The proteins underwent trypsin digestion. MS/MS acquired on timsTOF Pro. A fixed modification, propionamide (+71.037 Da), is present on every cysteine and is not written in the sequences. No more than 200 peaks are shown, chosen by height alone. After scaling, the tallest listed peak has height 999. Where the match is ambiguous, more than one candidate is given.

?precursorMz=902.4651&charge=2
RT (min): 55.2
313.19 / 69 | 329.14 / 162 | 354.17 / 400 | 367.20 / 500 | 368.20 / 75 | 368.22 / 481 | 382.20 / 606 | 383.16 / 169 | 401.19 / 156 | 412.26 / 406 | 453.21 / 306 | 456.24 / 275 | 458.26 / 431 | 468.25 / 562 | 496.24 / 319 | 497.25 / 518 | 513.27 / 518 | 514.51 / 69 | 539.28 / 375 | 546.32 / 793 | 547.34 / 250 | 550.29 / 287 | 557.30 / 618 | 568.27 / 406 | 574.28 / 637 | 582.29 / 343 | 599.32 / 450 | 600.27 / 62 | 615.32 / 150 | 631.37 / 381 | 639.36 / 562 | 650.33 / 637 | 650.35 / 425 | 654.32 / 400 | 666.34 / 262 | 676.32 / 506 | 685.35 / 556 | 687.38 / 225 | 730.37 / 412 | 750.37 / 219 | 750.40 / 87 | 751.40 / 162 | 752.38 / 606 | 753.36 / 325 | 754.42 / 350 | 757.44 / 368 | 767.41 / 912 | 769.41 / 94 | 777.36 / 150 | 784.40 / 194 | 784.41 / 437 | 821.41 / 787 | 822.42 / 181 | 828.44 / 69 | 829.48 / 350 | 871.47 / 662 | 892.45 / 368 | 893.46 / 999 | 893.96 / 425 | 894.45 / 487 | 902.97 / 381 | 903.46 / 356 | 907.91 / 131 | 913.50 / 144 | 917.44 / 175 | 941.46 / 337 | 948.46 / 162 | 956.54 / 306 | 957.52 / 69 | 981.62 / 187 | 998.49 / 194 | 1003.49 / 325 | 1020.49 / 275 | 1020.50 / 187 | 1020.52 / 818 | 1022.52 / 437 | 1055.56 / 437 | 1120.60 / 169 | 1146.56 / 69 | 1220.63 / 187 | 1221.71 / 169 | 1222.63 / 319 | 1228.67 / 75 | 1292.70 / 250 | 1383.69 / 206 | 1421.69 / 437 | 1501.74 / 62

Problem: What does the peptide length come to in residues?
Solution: Residue count: 19.

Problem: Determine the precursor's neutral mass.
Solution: A neutral mass of 1802.916 Da follows from (m/z − 1.00728) × 2.

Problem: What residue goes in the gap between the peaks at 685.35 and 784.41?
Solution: A residue mass of 99.07, that of valine (V), matches the observed gap of 99.06.

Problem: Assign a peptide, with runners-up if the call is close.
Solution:
1. QALAEATVQAAGM[Oxidation]AATGVK (99%)

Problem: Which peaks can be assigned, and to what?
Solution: 893.46 -> precursor-H2O++, 1020.52 -> y11, 546.32 -> y6, 821.41 -> y9, 685.35 -> b7, 513.27 -> b5, 676.32 -> y7-NH3, 367.20 -> b4-NH3, 784.41 -> b8, 458.26 -> y5-NH3, 893.96 -> precursor-H2O++ isotope, 892.45 -> y10, 1003.49 -> y11-NH3, 496.24 -> b5-NH3, 750.37 -> y8, 1220.63 -> y13, 822.42 -> y9 isotope, 368.20 -> b4-NH3 isotope, 313.19 -> b3, 1501.74 -> b16

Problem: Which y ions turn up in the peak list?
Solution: y6, y8, y9, y10, y11 and y13.